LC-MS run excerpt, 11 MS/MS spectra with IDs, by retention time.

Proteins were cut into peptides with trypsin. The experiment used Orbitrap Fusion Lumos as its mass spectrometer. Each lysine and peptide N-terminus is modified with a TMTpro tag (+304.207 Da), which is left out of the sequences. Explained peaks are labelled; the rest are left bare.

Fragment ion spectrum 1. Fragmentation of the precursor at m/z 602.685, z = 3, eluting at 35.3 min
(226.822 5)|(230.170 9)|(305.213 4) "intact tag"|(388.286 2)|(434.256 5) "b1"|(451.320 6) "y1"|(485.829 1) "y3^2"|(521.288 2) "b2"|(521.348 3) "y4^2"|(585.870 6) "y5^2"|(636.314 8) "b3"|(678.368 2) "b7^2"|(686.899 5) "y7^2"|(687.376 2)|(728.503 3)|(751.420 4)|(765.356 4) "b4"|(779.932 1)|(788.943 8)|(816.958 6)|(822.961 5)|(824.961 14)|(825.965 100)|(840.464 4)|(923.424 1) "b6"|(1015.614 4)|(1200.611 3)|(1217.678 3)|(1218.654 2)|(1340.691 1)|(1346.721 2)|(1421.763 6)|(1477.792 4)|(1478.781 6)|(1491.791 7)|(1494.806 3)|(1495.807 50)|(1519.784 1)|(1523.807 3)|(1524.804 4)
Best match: ESDEASKK (confidence 90%)
Matched intensity: 15%; Backbone bonds with an ion: 7 of 7; Residues the ladder does not order: none

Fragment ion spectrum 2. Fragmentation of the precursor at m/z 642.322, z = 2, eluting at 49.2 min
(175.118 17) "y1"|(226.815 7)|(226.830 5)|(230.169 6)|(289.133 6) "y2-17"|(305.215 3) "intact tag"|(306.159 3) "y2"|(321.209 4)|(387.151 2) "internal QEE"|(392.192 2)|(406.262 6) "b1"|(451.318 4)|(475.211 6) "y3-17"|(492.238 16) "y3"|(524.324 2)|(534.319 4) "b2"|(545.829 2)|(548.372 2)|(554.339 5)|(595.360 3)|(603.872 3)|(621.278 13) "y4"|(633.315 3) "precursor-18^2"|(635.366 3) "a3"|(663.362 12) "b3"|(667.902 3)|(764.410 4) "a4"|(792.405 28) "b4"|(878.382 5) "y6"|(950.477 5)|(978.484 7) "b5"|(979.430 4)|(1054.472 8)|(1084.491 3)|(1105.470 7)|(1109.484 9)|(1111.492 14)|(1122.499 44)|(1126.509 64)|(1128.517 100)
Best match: TQEEWMR (confidence 99%)
Matched intensity: 31%; Backbone bonds with an ion: 6 of 6; Residues the ladder does not order: none

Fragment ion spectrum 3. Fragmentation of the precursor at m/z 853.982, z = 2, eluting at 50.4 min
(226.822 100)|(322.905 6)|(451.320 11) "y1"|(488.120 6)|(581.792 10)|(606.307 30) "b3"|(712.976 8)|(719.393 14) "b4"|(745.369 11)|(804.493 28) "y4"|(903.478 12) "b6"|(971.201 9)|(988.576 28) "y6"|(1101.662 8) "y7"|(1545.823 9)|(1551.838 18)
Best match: DADLPSPQQK (confidence 90%)
Matched intensity: 43%; Backbone bonds with an ion: 4 of 9; Residues the ladder does not order: D1-D3, P5-S6, P7-Q9

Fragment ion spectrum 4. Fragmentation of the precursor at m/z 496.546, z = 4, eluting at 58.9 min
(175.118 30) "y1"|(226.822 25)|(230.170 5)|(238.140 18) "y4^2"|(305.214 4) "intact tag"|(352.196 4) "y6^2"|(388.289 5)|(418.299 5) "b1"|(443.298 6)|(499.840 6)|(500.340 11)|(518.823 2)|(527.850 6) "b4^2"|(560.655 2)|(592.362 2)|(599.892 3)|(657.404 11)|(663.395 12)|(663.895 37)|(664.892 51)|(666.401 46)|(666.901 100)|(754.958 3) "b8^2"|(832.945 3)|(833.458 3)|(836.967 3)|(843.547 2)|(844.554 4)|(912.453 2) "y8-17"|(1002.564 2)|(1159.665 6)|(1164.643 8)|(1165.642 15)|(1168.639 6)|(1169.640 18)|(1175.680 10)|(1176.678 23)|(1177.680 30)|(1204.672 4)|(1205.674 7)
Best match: LFGKPEIDGSRR (confidence 90%)
Matched intensity: 13%; Backbone bonds with an ion: 5 of 11; Residues the ladder does not order: F2-K4, P5-E6, I7-D8, G9-R11

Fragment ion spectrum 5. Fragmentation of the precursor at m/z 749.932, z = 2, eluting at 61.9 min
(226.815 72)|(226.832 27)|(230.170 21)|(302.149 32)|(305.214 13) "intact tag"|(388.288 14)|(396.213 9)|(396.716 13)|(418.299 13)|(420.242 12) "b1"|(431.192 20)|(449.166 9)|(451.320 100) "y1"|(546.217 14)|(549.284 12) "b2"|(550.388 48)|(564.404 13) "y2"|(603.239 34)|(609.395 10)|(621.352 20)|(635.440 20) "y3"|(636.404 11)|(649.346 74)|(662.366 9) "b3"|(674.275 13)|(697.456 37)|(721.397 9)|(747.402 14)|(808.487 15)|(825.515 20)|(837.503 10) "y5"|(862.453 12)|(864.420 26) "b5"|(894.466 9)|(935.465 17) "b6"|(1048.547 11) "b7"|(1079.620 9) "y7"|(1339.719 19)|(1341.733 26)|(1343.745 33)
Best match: DELSDALK (confidence 99%)
Matched intensity: 28%; Backbone bonds with an ion: 6 of 7; Residues the ladder does not order: S4-D5

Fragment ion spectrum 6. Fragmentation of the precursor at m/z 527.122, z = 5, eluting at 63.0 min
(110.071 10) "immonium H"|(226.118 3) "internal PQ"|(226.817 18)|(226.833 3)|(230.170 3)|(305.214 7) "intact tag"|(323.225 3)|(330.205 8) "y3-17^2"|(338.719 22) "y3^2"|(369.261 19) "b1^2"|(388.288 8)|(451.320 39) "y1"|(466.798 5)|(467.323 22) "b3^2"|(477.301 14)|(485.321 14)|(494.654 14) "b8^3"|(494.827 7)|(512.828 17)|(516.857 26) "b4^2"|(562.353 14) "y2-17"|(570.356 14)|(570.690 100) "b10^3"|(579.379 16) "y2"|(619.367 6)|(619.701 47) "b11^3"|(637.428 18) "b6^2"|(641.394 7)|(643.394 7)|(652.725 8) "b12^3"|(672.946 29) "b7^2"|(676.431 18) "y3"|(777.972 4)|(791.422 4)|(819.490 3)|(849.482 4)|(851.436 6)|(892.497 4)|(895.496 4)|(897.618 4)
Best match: KPVVLQAHLDM(+15.99)VPQK (confidence 99%)
Matched intensity: 73%; Backbone bonds with an ion: 11 of 14; Residues the ladder does not order: P2-V3, L5-Q6, L9-D10

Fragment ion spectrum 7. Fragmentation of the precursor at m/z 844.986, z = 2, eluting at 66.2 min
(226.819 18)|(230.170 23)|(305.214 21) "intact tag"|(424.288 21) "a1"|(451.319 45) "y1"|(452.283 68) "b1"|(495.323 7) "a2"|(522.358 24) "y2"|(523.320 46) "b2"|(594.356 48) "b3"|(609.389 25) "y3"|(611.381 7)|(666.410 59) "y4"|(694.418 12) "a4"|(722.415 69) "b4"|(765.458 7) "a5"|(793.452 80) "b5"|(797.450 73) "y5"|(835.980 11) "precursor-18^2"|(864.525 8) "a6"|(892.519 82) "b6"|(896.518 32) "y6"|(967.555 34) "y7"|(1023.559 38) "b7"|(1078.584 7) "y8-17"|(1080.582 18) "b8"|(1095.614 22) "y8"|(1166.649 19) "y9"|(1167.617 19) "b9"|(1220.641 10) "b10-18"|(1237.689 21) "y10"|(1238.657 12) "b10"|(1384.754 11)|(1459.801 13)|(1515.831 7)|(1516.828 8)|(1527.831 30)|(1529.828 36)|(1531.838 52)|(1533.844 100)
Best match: FAAQAVMGSAK (confidence 99%)
Matched intensity: 75%; Backbone bonds with an ion: 10 of 10; Residues the ladder does not order: none

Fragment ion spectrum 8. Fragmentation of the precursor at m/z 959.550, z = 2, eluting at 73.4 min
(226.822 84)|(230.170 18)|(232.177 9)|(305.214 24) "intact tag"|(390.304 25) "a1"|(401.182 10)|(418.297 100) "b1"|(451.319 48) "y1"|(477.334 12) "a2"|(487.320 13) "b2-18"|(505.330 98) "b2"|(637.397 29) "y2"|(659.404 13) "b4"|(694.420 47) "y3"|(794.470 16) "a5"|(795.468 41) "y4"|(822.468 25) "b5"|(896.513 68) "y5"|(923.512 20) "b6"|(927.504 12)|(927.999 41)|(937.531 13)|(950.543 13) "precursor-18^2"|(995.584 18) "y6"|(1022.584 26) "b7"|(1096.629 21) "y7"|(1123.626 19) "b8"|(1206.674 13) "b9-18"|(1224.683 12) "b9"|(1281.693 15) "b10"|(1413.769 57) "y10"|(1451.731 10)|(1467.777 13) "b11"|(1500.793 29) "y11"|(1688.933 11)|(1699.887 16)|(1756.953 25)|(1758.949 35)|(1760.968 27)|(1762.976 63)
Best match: LSPGYTVTTGWK (confidence 99%)
Matched intensity: 68%; Backbone bonds with an ion: 10 of 11; Residues the ladder does not order: P3-G4

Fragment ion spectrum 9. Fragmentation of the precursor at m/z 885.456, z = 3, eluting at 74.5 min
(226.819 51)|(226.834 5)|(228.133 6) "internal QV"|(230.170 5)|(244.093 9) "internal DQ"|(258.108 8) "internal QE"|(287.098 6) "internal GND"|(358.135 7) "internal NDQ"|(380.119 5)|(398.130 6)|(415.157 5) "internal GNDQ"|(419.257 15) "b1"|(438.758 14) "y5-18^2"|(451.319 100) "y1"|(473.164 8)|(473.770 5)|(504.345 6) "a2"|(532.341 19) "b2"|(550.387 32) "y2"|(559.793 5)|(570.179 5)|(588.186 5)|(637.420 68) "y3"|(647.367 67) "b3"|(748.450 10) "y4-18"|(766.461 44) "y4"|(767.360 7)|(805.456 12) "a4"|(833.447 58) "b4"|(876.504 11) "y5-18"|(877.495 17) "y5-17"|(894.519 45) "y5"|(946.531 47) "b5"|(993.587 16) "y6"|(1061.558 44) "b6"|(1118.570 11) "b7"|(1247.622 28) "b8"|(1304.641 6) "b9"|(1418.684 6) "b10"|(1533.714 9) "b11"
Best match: NIDWLDGEGNDQVQESVK (confidence 99%)
Matched intensity: 87%; Backbone bonds with an ion: 17 of 17; Residues the ladder does not order: none

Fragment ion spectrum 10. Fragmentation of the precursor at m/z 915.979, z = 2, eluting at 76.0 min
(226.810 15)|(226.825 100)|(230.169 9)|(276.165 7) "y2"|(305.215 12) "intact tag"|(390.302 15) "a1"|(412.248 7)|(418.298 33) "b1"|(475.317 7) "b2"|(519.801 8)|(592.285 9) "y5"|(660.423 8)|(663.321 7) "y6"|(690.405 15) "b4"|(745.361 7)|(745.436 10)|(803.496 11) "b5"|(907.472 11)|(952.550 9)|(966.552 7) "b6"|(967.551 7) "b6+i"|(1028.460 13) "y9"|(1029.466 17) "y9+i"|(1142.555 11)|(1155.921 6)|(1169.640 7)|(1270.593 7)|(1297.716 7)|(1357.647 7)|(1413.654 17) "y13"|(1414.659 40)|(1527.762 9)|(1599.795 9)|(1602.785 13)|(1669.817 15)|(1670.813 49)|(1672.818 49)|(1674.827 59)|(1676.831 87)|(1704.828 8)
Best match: LGSQIYAMAGMQTR (confidence 99%)
Matched intensity: 24%; Backbone bonds with an ion: 8 of 13; Residues the ladder does not order: S3-Q4, A7-M8, G10-Q12, T13-R14

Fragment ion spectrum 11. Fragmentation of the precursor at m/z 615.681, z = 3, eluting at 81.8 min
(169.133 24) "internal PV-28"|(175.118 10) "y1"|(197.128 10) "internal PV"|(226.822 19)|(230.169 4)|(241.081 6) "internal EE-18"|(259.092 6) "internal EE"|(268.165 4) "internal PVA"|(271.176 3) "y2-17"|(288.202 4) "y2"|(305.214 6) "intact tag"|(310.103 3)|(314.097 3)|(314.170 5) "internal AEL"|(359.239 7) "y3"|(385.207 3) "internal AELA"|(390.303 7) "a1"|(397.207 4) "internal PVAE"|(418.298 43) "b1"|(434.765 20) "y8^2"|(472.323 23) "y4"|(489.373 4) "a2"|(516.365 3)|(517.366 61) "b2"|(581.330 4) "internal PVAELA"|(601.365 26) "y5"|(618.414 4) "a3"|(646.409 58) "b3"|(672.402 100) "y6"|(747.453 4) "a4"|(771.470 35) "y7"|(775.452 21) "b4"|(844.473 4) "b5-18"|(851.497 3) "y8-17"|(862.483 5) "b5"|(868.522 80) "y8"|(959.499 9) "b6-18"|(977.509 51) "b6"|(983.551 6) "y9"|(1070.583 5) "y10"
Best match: LVEESDPVAELALR (confidence 99%)
Matched intensity: 95%; Backbone bonds with an ion: 13 of 13; Residues the ladder does not order: none